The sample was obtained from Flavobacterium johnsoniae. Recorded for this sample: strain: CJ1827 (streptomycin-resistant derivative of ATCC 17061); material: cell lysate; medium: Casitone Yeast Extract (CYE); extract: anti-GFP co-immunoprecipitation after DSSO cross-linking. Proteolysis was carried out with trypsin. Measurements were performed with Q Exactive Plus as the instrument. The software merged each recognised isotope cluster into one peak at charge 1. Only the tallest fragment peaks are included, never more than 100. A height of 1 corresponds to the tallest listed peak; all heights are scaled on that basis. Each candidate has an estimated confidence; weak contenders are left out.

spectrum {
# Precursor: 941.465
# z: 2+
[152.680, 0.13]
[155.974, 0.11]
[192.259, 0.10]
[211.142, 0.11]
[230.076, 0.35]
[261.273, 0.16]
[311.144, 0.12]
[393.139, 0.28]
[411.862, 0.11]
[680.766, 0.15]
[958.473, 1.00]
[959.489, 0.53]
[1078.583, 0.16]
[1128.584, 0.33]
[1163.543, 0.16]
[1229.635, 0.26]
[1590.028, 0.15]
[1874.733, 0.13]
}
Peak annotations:
| m/z | ion |
|---|---|
| 211.142 | internal IP |
| 230.076 | b2 |
| 393.139 | b3 |
| 958.473 | y8 |
| 1128.584 | y10 |
| 1229.635 | y11 |
Best hit: DNYFLTGIPLDEDITR (0.90)
Molecular formula: C84H128N20O29 | Monoisotopic mass: 1880.9156 Da | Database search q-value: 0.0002 | Species: Flavobacterium johnsoniae | Measured neutral mass: 1880.915 Da | Residues the ladder does not order: D1-N2, F4-L5, G7-I8, P9-R16